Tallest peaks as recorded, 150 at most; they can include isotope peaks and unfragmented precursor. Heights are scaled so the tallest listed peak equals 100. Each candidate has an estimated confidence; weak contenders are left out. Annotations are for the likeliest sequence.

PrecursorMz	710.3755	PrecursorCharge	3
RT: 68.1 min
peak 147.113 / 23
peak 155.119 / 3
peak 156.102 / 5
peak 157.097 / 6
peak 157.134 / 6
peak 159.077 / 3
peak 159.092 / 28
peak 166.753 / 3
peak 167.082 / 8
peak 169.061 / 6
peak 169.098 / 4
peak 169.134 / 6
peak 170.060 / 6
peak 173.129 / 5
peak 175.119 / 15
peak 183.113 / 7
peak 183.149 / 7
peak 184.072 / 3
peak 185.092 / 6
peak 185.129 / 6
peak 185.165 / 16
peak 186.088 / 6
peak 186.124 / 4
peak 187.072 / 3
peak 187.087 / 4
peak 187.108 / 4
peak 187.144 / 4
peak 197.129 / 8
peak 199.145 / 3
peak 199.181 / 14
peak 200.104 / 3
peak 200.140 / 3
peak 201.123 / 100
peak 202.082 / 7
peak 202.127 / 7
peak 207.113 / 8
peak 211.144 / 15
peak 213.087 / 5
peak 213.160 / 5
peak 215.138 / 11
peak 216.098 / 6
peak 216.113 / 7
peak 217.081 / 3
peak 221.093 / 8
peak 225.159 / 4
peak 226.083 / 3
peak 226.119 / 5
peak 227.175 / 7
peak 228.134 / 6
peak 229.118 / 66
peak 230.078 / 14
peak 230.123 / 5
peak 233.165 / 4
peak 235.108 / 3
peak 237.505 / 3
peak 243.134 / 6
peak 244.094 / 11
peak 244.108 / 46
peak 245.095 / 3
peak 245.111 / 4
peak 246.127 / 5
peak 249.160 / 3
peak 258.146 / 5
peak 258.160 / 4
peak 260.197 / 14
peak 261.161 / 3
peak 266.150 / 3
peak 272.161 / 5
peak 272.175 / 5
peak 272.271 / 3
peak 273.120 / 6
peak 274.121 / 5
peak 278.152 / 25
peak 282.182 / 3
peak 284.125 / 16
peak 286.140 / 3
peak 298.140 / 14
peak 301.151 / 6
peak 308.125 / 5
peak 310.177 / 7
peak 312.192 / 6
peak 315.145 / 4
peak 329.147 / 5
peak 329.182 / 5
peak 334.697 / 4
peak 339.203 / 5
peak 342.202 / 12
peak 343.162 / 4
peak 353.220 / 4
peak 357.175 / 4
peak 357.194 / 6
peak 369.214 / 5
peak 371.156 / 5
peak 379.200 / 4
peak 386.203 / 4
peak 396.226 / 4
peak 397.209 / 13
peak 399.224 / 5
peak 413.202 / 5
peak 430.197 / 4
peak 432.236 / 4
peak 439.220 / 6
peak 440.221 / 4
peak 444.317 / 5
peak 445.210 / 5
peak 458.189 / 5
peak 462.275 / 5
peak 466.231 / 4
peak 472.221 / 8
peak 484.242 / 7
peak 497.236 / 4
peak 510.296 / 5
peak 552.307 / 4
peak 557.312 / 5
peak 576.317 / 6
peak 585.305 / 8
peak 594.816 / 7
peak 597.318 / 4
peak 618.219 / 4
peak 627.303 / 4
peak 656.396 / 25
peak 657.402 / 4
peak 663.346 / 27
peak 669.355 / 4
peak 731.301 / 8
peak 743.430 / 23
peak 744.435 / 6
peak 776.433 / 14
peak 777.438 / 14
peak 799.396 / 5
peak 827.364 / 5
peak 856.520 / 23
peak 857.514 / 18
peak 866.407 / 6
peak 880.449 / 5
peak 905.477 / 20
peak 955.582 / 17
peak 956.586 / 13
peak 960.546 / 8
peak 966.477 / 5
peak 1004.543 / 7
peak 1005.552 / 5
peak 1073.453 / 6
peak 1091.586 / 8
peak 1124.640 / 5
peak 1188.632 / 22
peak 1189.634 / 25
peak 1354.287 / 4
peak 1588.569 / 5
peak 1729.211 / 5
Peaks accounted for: 147.11 [y_1], 159.09 [imm. W], 201.12 [a_2], 202.13 [a_2 13C], 229.12 [b_2], 230.12 [b_2 13C], 273.12 [internal SNA], 278.15 [y_2], 342.20 [b_3], 357.18 [internal IDQ], 357.19 [internal IGW], 386.20 [internal LSNA], 399.22 [b_4], 413.20 [internal PSVE], 462.28 [y_4], 472.22 [internal GWID], 557.31 [a_5], 576.32 [y_5], 585.31 [b_5], 594.82 [y_11^2+], 663.35 [y_6], 776.43 [y_7], 777.44 [y_7 13C], 905.48 [y_8], 1004.54 [y_9], 1005.55 [y_9 13C], 1091.59 [y_10], 1188.63 [y_11], 1189.63 [y_11 13C]
Call: DIIGWIDQPSVELSNALMK
Match confidence: 90%
Elemental formula: C95H153N23O30S
Precursor mass error: +8.1 ppm
Bond coverage: 14 of 18
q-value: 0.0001
Protein match: Aldehyde-alcohol dehydrogenase (adhE, B6ENP6)
Species: Aliivibrio salmonicida
Residues the ladder does not order: D1-I2, I6-Q8, A16-L17

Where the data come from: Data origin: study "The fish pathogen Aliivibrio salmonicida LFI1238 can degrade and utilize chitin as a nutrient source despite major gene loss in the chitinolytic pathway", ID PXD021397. Species: Aliivibrio salmonicida LFI1238. The peptides come from proteins digested with trypsin. MS instrument: Q Exactive | fragmentation: HCD.